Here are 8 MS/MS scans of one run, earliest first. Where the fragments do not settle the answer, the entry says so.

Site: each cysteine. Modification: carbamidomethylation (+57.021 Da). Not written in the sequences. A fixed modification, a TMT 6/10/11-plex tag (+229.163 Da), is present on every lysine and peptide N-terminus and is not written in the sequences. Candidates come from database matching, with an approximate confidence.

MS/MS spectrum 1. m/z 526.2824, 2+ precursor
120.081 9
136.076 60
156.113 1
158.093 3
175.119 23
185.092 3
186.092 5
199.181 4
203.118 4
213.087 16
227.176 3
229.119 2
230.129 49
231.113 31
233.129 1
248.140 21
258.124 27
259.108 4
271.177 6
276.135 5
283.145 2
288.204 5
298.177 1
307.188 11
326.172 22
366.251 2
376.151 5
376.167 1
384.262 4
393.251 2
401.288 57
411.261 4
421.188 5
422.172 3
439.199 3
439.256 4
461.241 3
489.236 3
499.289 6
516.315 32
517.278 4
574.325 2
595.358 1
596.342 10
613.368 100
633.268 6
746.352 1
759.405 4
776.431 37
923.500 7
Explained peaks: -
Candidate sequences: unknown

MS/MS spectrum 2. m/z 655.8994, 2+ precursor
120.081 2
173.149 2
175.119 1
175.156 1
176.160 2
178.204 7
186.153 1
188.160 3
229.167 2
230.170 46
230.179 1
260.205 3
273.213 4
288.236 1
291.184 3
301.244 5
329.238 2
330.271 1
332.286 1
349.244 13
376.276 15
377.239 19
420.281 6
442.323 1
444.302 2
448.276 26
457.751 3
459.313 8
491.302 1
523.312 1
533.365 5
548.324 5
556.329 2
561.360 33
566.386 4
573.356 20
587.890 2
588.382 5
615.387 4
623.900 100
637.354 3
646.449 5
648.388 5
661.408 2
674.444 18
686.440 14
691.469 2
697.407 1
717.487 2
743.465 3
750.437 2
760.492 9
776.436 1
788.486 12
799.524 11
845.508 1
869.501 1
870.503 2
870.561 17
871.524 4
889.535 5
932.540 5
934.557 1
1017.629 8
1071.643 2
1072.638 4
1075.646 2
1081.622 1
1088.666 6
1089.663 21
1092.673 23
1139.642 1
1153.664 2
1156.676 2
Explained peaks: immonium F (120.081), whole tag (230.170), a1+ (349.244), y1+ (376.276), b1+ (377.239), a2+ (420.281), b2+ (448.276), y2-CH4SO+ (459.313), y2+ (523.312), a3+ (533.365), b3+ (561.360), y3-CH4SO+ (573.356), precursor-CH4SO++ (623.900), y3+ (637.354), a4+ (646.449), b4+ (674.444), y4-CH4SO+ (686.440), y4+ (750.437), a5+ (760.492), b5+ (788.486), y5-CH4SO+ (799.524), y6-CH4SO+ (870.561), b6-CH4SO+ (871.524), y6+ (934.557)
Candidate sequences:
1. FALINM(ox)K (99%)

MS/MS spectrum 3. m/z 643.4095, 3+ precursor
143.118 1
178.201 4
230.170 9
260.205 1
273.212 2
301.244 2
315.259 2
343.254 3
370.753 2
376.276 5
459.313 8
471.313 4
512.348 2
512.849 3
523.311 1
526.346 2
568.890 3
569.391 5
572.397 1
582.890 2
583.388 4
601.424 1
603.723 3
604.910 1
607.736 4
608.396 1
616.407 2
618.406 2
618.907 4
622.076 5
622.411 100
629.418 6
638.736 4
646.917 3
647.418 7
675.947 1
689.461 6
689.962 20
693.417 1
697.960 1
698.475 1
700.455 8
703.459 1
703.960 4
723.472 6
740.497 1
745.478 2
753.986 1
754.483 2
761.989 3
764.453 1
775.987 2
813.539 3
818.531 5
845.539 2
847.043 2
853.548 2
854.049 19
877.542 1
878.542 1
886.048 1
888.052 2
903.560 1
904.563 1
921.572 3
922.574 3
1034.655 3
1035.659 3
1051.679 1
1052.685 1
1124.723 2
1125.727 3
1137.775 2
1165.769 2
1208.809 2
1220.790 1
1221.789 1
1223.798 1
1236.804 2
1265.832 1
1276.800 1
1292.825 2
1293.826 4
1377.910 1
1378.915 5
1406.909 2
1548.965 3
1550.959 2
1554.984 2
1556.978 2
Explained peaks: whole tag (230.170), a1+ (315.259), b1+ (343.254), b4++ (370.753), y1+ (376.276), y2-CH4SO+ (459.313), b2+ (471.313), y2+ (523.311), b7++ (526.346), y3-CH4SO+ (572.397), b8++ (582.890), b9++ (618.406), precursor-CH4SO+++ (622.076), y4-CH4SO+ (629.418), b10++ (646.917), y4+ (693.417), y5-CH4SO+ (700.455), b11++ (703.459), b4-NH3+ (723.472), b4+ (740.497), y5+ (764.453), y6-CH4SO+ (813.539), y6+ (877.542), b6-NH3+ (921.572), b6-NH3+ iso1 (922.574), b7-NH3+ (1034.655), b7-NH3+ iso1 (1035.659), b7+ (1051.679), b7+ iso1 (1052.685), y9-CH4SO+ (1124.723), b10+ (1292.825)
Candidate sequences:
1. LQLRPTLIAGIM(ox)K (90%)

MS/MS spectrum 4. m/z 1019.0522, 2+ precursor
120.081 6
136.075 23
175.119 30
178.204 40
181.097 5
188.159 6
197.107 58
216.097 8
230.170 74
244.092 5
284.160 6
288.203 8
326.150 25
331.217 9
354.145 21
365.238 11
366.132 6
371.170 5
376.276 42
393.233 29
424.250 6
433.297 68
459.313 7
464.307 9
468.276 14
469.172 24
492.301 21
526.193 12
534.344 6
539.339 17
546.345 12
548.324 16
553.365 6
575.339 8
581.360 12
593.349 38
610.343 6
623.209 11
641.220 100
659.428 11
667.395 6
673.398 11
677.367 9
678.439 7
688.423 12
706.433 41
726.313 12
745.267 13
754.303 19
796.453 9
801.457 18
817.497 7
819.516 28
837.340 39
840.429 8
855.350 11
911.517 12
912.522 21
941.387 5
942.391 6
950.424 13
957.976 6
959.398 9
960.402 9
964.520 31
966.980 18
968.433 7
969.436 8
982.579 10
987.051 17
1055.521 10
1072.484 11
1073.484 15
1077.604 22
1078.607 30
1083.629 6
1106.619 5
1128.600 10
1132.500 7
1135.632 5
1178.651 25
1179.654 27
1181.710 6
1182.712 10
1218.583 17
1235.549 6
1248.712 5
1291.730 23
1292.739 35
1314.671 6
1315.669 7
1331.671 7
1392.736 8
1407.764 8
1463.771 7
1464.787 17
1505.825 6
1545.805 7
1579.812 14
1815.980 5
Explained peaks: immonium F (120.081), whole tag (230.170), b1+ (331.217), y1+ (376.276), y2-CH4SO+ (459.313), b2+ (468.276), y3-CH4SO+ (546.345), a3+ (553.365), b3+ (581.360), y3+ (610.343), y4-CH4SO+ (659.428), b5+ (796.453), precursor-CH4SO++ (987.051), y7-CH4SO+ (1106.619), b8+ (1128.600), b9+ (1314.671), b9+ iso1 (1315.669), y11-CH4SO+ (1505.825)
Candidate sequences:
1. THITNAFNWLSM(ox)K (85%)
2. something else (15%)
Likely interfering peptide: YVTLIYTNYENGK (2+, m/z 1018.56): y2+ (433.297), b2+ (492.301), b3+ (593.349), b4+ (706.433), b5+ (819.516), b6+ (982.579), b7+ (1083.629)

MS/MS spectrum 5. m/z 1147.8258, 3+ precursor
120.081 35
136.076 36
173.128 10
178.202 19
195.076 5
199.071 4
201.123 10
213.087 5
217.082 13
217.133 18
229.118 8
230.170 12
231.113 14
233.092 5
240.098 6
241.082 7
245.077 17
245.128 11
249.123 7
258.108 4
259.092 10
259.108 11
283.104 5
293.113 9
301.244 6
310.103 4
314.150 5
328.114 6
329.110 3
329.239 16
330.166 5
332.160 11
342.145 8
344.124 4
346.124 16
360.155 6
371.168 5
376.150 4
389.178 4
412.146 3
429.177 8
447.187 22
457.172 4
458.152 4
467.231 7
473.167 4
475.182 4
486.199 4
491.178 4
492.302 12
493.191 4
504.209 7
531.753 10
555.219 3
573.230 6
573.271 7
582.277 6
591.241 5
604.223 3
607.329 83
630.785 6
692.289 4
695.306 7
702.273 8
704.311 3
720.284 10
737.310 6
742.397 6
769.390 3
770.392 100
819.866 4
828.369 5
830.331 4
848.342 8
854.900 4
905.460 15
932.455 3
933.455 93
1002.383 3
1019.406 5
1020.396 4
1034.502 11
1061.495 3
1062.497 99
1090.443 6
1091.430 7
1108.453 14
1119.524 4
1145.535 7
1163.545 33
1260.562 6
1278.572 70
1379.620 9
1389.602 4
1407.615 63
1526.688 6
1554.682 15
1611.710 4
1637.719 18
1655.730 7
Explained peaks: immonium F (120.081), immonium Y (136.076), TV-CO internal (173.128), TD-H2O internal (199.071), TV internal (201.123), TD internal (217.082), PF-CO internal (217.133), VE internal (229.118), whole tag (230.170), FT-H2O internal (231.113), EQ-H2O internal (240.098), EE-H2O internal (241.082), DE internal (245.077), PF internal (245.128), FT internal (249.123), EQ internal (258.108), EE internal (259.092), YE internal (293.113), a1+ (301.244), PFS-H2O internal (314.150), ETD-H2O internal (328.114), b1+ (329.239), TVE internal (330.166), PFS internal (332.160), ETD internal (346.124), y4-H2O+ (371.168), y4+ (389.178), PFSD internal (447.187), b2+ (492.302), TDEF internal (493.191), PFSDG internal (504.209), PFSDGS internal (591.241), b3+ (607.329), a4+ (742.397), b4+ (770.392), a5+ (905.460), b5+ (933.455), a6+ (1034.502), b6+ (1062.497), y11-H2O+ (1090.443), y11-NH3+ (1091.430), y11+ (1108.453), b7-H2O+ (1145.535), b7+ (1163.545), b8-H2O+ (1260.562), b8+ (1278.572), a9+ (1379.620), b9-H2O+ (1389.602), b9+ (1407.615), a10+ (1526.688), b10+ (1554.682), b11-H2O+ (1637.719), b11+ (1655.730)
Candidate sequences:
1. VYDYYETDEFTVEEYSAPFSDGSEQGNA (90%)

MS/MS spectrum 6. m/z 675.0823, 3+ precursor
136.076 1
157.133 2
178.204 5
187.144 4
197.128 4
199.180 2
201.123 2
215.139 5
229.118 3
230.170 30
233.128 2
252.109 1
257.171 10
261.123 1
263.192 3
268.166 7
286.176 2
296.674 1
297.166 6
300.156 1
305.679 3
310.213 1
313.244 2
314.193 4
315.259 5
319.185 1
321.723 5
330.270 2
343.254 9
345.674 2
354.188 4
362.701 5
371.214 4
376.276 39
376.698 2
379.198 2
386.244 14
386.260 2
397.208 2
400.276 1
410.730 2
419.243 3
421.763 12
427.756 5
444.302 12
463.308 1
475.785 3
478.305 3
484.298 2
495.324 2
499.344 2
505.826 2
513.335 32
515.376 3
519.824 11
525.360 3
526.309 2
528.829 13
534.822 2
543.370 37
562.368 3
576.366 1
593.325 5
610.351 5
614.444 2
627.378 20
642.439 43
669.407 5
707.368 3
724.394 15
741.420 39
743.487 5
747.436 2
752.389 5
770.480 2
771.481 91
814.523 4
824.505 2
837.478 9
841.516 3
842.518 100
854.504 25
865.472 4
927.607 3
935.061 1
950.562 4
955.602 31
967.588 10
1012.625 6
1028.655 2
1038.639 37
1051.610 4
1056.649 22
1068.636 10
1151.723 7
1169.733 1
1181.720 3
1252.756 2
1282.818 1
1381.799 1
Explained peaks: LT-CO internal (187.144), LT-H2O internal (197.128), TV internal (201.123), LT internal (215.139), VE internal (229.118), whole tag (230.170), NH internal (252.109), y2++ (257.171), ALT-H2O internal (268.166), ALT internal (286.176), VEA internal (300.156), y3-NH3++ (305.679), y3++ (314.193), a1+ (315.259), b1+ (343.254), y4-NH3++ (362.701), y4++ (371.214), y1+ (376.276), y5-NH3++ (419.243), y5++ (427.756), b2+ (444.302), y6-NH3++ (475.785), y6++ (484.298), y2-H2O+ (495.324), y2+ (513.335), a3+ (515.376), b3-H2O+ (525.360), y7-NH3++ (526.309), y7++ (534.822), b3+ (543.370), y3-NH3+ (610.351), a4+ (614.444), y3+ (627.378), b4+ (642.439), precursor-NH3+++ (669.407), y4-NH3+ (724.394), y4+ (741.420), a5+ (743.487), b5+ (771.481), a6+ (814.523), b6-H2O+ (824.505), y5-NH3+ (837.478), b6+ (842.518), y5+ (854.504), a7+ (927.607), y6-NH3+ (950.562), b7+ (955.602), y6+ (967.588), a8+ (1028.655), b8-H2O+ (1038.639), y7-NH3+ (1051.610), b8+ (1056.649), y7+ (1068.636), b9-H2O+ (1151.723), b9+ (1169.733), y8+ (1181.720), y9+ (1252.756), b10+ (1282.818), y10+ (1381.799)
Candidate sequences:
1. ITVVEALTLLNNHK (99%)

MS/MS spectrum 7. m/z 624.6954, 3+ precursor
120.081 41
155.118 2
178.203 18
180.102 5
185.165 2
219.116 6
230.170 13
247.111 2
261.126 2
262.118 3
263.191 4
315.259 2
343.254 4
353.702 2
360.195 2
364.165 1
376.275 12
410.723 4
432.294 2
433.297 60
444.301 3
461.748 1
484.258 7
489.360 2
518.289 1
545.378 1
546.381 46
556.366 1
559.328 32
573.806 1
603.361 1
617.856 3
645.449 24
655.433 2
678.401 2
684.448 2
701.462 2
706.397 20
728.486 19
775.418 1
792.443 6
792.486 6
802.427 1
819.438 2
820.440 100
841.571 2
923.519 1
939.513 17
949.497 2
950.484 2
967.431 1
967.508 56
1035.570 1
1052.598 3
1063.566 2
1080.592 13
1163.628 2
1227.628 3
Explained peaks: immonium F (120.081), M(ox)V-CO internal (219.116), whole tag (230.170), M(ox)V internal (247.111), LM(ox) internal (261.126), FN internal (262.118), a1+ (315.259), b1+ (343.254), LM(ox)V internal (360.195), y1+ (376.275), y2+ (433.297), b2+ (444.301), y3+ (546.381), b3+ (559.328), precursor-CH4SO+++ (603.361), y4+ (645.449), a4+ (678.401), b4+ (706.397), y5-CH4SO+ (728.486), a5+ (792.443), y5+ (792.486), b5-H2O+ (802.427), b5+ (820.440), y6-CH4SO+ (841.571), a6+ (939.513), b6-H2O+ (949.497), b6-NH3+ (950.484), b6+ (967.508), a7+ (1052.598), b7-NH3+ (1063.566), b7+ (1080.592), b8-CH4SO+ (1163.628), b8+ (1227.628)
Candidate sequences:
1. LTDFNFLM(ox)VLGK (99%)

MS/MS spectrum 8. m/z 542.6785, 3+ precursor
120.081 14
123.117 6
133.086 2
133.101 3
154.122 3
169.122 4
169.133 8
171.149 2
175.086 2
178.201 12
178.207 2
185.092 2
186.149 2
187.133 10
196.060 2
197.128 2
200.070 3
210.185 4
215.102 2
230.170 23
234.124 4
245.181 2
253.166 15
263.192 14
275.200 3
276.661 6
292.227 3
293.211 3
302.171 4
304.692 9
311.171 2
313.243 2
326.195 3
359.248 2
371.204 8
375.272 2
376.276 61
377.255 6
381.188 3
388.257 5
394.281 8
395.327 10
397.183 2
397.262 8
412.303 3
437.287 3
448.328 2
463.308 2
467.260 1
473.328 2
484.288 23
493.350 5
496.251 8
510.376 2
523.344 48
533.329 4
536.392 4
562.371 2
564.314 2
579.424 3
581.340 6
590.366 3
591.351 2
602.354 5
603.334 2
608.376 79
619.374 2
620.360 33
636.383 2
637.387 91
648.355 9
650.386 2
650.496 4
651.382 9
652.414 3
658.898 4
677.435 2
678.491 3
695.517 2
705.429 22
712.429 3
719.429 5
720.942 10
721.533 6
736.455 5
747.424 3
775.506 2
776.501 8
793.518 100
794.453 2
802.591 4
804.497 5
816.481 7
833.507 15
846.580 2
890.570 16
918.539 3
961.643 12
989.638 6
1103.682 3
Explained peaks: -
Candidate sequences: unknown

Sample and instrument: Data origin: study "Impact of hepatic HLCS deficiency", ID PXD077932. The material is from Mus musculus. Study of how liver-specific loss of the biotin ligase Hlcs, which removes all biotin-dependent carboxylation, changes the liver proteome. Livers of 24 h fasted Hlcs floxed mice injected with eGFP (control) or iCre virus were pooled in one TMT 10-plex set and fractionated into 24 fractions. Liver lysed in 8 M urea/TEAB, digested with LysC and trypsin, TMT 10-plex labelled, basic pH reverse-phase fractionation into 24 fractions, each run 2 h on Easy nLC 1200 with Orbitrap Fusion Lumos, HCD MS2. The sample: run type: fraction series; material: liver; genotype: Hlcs floxed; time: 24 h fasted; tmt mix: eGFP-injected control and iCre-injected Hlcs liver knockout; fraction: 24. The protease used was trypsin. Instrument: Orbitrap Fusion Lumos, HCD.